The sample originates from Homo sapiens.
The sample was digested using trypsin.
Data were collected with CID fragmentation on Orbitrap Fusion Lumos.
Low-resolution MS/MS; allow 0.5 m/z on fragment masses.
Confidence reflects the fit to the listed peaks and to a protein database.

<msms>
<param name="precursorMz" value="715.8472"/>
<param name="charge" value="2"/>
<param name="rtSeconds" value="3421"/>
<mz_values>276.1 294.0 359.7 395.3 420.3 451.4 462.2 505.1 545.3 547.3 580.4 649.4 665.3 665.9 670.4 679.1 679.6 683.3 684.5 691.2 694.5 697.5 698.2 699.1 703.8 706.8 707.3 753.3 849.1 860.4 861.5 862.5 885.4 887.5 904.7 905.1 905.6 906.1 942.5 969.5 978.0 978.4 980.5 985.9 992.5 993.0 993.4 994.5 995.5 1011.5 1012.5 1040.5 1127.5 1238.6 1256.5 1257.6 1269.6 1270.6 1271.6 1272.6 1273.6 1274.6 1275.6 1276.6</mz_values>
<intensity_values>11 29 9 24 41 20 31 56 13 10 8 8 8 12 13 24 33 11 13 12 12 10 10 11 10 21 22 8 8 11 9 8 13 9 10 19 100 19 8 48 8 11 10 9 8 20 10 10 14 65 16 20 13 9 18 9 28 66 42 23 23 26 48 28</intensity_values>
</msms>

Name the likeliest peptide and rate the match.
[+304.2071]-DFC[+57.0215]IEASER (confidence 0.98)

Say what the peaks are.
462.2: y4
1011.5: y8
420.3: b1
969.5: b5
1040.5: b6
1127.5: b7
1256.5: b8
993.4: y8-H2O
1238.6: b8-H2O
706.8: precursor-H2O^2+
1012.5: y8 13C
1257.6: b8 13C

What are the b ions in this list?
b1, b5, b6, b7 and b8.

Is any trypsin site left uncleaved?
None were missed.